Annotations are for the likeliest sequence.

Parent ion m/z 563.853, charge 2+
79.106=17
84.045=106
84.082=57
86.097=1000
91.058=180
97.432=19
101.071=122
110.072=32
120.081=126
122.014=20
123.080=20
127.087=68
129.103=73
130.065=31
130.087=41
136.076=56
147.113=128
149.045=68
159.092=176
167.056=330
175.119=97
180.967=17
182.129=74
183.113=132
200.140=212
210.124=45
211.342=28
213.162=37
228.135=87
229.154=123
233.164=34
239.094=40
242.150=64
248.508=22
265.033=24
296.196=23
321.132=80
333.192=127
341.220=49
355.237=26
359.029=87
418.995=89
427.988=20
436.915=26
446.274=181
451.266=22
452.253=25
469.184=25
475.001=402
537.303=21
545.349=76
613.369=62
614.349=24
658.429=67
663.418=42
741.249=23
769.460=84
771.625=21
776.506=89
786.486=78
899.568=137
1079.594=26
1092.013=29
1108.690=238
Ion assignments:
- 147.11: y(1) +K
- 333.19: y(2) +W
- 446.27: y(3) +L
- 545.35: y(4) +V
- 658.43: y(5) +L
- 786.49: y(6) +Q
- 899.57: y(7) +L
- 228.14: b(2) +QV
- 341.22: b(3) +L
- 129.10: y(1)-H2O
- 130.09: y(1)-NH3
- 769.46: y(6)-NH3
- 210.12: b(2)-H2O
- 451.27: b(4)-H2O
- 452.25: b(4)-NH3
- 663.42: b(6)-H2O
- 776.51: b(7)-H2O
- 101.07: a(1)
- 200.14: a(2)
- 213.16: int. VL
- 242.15: int. LQ
- 84.05: imm Q-NH3
- 84.08: imm K-NH3
- 86.10: imm L/I
- 159.09: imm W
Likeliest peptide: QVLQLVLWK
Certainty: 0.99
Modifications: none
Molecular formula: C55H91N13O12
Calculated monoisotopic mass: 1125.6910 Da
Bond coverage: 7 of 8
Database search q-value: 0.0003
Source protein: Glutamate--tRNA ligase (gltX, Q9XCL6)
Location: 396-404
Protein's organism: Pseudomonas aeruginosa
Measured neutral mass: 1125.691 Da

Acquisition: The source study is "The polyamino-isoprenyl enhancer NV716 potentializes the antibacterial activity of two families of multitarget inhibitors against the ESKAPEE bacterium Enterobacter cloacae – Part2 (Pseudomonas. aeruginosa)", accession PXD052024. Sample species: Pseudomonas aeruginosa BWHPSA046. Sample conditions: strain: PAO1; material: total cell lysate; extract: streptavidin enrichment of desthiobiotin-clicked proteins. The sample was digested using trypsin. MS used: Q Exactive Plus. Multiply charged fragments may be listed at their singly charged m/z, since the data were charge-deconvoluted.